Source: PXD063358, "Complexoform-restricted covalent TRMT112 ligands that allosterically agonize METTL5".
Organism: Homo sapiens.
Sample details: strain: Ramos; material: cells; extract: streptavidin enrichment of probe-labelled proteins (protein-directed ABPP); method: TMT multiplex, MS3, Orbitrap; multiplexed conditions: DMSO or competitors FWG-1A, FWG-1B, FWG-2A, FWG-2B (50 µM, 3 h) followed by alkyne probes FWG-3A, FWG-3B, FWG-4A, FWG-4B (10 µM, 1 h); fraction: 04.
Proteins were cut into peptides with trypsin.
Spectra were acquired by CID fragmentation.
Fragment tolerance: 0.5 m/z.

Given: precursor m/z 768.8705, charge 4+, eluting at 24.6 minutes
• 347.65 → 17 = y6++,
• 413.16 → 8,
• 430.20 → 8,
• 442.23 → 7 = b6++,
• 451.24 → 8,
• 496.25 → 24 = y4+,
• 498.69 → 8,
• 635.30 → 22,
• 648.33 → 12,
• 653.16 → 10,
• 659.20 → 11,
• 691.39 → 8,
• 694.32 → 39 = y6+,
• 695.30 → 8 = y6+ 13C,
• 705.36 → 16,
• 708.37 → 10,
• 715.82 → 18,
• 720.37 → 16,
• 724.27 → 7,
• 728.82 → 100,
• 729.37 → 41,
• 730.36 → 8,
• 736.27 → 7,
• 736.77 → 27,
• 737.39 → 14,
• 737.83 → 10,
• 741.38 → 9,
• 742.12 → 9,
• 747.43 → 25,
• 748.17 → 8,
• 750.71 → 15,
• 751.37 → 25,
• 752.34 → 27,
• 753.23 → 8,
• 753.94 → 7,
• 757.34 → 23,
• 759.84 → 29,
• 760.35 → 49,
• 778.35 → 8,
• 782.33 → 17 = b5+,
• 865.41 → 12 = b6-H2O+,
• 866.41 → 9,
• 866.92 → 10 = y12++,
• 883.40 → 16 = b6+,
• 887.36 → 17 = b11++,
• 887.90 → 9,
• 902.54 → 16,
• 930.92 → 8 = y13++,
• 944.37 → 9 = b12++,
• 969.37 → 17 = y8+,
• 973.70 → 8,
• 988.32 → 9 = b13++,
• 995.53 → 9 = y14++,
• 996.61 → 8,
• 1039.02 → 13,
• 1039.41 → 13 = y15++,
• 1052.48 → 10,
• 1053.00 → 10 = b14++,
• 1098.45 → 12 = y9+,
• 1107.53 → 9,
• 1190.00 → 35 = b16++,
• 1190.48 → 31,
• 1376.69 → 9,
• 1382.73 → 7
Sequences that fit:
1. [TMTpro]-TSSSDTLSEEK[TMTpro]NSEC[Carbamidomethyl]DPTPSHR, secure
Modifications: a TMTpro tag on the N-terminus, a TMTpro tag on K11 and carbamidomethylation on C15; Chemical formula: C112[13C]14H204N32[15N]4O50S; Calculated mass: 3071.4599 Da; Error: -2.3 ppm; Matched intensity: 28%; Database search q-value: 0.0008; Source protein: Fanconi anemia group D2 protein (FANCD2, Q9BXW9); Species: Homo sapiens; Precursor neutral mass: 3071.453 Da